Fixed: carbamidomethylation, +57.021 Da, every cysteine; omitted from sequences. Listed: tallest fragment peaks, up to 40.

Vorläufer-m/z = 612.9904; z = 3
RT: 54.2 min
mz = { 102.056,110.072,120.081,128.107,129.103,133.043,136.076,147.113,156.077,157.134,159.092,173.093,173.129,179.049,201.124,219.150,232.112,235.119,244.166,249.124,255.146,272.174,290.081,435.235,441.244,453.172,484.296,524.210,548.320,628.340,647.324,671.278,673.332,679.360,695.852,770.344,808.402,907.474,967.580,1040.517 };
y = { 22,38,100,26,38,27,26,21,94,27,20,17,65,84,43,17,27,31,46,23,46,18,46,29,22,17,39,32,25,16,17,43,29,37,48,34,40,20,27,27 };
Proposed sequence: VTFVPHEDLTSAVSVVH, probability 85%; alternatively none of these, probability 15%
Modified residues: none | Molecular formula: C83H129N21O26 | Calculated mass: 1835.9418 Da | Intensity explained: 35% | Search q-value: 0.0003 | From protein: NPC intracellular cholesterol transporter 2-like (LOC116295019, A0A6P8HQC9) | Observed mass: 1835.949 Da | Peptide ends: one end was not made by the enzyme | Order not shown by the fragments: V1-T2, F3-V4, H6-V13, S14-V15
Marked peaks: {"156.077": "y1 +H", "255.146": "y2 +V", "441.244": "y4 +SV", "647.324": "y12²⁺", "695.852": "y13²⁺ +P", "201.124": "b2 +VT", "173.129": "a2", "102.056": "Imm-E", "110.072": "Imm-H", "120.081": "Imm-F"}

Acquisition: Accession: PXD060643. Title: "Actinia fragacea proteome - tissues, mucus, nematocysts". Material from Actinia fragacea was analysed. The protease used was trypsin. Recorded with HCD fragmentation (instrument: Q Exactive HF).